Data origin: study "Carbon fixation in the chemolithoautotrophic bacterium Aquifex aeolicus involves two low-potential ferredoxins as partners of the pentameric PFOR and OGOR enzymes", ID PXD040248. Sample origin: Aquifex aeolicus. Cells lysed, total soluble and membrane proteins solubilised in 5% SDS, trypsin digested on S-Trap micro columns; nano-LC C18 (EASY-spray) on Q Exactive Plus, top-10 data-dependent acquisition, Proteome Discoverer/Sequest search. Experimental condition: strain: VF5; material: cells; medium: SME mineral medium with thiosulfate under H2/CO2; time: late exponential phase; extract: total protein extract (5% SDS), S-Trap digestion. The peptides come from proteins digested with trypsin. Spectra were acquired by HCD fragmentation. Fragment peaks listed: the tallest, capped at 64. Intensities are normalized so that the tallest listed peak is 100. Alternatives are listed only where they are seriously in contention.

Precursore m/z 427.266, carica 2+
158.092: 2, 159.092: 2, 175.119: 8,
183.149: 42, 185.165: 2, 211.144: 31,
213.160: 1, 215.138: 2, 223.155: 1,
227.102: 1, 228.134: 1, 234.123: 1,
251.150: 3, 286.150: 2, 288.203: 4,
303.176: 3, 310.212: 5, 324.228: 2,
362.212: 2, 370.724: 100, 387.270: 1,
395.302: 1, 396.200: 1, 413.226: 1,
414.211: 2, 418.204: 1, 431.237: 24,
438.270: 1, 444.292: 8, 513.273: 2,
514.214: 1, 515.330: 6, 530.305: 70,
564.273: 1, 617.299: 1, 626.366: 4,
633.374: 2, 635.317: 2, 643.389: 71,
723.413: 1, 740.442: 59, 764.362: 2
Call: IPLVQQR (confidence 99%)
Calculated monoisotopic mass: 852.5181 Da
Share of listed intensity explained: 91%
Cleavages seen: 6 of 6
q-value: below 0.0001
Source protein: Chaperone protein DnaK (dnaK, O67118)
Protein positions: 347-353
Taxon: Aquifex aeolicus
Neutral mass: 852.517 Da
Order taken from the database: none
Peak assignments:
- y1-NH3, 158.092
- y1, 175.119
- a2, 183.149
- int LV-CO, 185.165
- b2, 211.144
- int LV, 213.160
- int VQ, 228.134
- y2-NH3, 286.150
- y2, 303.176
- int PLV, 310.212
- b3, 324.228
- y6-NH3++, 362.212
- y6++, 370.724
- y3-H2O, 413.226
- y3-NH3, 414.211
- y3, 431.237
- int PLVQ, 438.270
- y4-NH3, 513.273
- y4, 530.305
- y5-NH3, 626.366
- y5, 643.389
- y6-NH3, 723.413
- y6, 740.442